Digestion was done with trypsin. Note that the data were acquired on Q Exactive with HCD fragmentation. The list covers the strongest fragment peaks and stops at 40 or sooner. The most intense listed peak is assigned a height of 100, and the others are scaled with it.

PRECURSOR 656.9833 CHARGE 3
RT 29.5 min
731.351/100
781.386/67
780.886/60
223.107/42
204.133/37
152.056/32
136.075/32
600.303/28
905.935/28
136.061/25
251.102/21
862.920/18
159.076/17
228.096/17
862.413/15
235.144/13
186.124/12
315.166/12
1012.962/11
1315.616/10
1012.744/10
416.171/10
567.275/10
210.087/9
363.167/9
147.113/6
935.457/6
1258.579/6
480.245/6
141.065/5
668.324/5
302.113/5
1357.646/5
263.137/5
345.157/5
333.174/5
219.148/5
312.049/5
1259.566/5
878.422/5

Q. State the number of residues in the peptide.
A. 17 residues long.

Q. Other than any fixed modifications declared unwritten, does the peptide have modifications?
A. No, none.

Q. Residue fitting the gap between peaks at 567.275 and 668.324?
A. The distance between the peaks is 101.049, which fits the residue mass of threonine (T), 101.048.

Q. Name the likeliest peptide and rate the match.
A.
- GTSYVFDLDRFTSFEGK, 99%

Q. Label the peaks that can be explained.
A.
136.075	imm Y
141.065	b2-H2O
147.113	y1
159.076	b2
186.124	y2-H2O
204.133	y2
223.107	int. SY-CO
228.096	b3-H2O
235.144	int. YV-CO
251.102	int. SY
263.137	int. YV
315.166	y3-H2O
333.174	y3
480.245	y4
567.275	y5
600.303	y10 2+
668.324	y6
731.351	y12 2+
780.886	y13 2+
781.386	y13 2+ iso1
862.413	y14 2+
862.920	y14 2+ iso1
905.935	y15 2+

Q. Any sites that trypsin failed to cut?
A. The count is 1, after R10.